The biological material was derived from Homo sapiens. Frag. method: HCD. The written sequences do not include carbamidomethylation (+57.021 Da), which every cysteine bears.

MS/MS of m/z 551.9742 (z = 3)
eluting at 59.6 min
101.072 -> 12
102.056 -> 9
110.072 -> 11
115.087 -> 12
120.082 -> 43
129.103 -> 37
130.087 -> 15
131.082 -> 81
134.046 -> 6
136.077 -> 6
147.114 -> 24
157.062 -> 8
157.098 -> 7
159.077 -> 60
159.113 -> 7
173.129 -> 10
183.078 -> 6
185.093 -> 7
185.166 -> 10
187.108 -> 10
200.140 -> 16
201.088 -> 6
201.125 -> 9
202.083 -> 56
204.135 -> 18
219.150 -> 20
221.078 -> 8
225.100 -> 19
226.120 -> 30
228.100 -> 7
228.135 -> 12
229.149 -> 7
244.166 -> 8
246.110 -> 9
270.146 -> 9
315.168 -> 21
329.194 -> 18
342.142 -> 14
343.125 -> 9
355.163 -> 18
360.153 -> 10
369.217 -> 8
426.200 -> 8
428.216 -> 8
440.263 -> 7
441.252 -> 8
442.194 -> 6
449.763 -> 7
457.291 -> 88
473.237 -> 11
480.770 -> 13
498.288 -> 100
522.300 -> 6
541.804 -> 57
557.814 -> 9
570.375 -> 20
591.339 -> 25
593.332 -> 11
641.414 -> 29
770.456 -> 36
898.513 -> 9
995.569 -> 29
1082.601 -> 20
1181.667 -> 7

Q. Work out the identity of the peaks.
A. 147.114: y1 +K, 457.291: y4 +PGR, 229.149: y4²⁺, 570.375: y5 +L, 641.414: y6 +A, 770.456: y7 +E, 898.513: y8 +Q, 449.763: y8²⁺, 995.569: y9 +P, 498.288: y9²⁺, 1082.601: y10 +S, 541.804: y10²⁺, 1181.667: y11 +V, 591.339: y11²⁺, 159.077: b2 +SA, 246.110: b3 +S, 360.153: b4 +N, 473.237: b5 +I, 129.103: y1-H2O, 130.087: y1-NH3, 440.263: y4-NH3, 441.252: y8-NH3²⁺, 228.100: b3-H2O, 342.142: b4-H2O, 343.125: b4-NH3, 131.082: a2, 157.098: int. SP-CO, 159.113: int. VS-CO, 183.078: int. EA-H2O, 185.093: int. SP, 187.108: int. VS, 200.140: int. NI-CO, 201.088: int. EA, 202.083: int. SN, 226.120: int. PQ, 228.135: int. NI, 315.168: int. SNI, 355.163: int. PQE, 426.200: int. PQEA, 442.194: int. SPQE, 101.072: immonium Q, 102.056: immonium E

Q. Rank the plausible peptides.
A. SASNIVSPQEALPGRK
How sure: 99%
Close rivals: -